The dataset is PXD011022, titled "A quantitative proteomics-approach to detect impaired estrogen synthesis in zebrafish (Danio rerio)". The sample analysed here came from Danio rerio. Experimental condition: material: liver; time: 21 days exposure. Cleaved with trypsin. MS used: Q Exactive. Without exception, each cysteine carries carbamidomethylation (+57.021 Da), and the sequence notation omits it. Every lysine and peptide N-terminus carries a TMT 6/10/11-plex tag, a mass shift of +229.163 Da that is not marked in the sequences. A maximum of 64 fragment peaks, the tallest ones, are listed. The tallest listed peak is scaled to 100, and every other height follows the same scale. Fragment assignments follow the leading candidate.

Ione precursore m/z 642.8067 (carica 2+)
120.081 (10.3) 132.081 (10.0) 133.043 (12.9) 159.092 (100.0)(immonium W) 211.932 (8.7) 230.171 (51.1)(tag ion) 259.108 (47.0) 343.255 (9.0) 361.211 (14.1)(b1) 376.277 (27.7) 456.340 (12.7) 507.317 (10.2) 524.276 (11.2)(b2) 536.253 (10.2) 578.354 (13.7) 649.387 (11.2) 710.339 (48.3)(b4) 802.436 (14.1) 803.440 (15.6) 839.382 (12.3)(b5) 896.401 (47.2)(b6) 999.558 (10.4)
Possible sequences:
  MYGEEGLWA: 99%
Molecular formula: C56[13C]4H86N11[15N]O17S
Monoisotopic mass: 1283.6059 Da
Matched intensity: 56%
Bond coverage: 5 of 8
Source protein: Solute carrier family 25 member 3 (slc25a3b, Q7ZV45)
Position in protein: 201-209
Organism: Danio rerio
Measured neutral mass: 1283.599 Da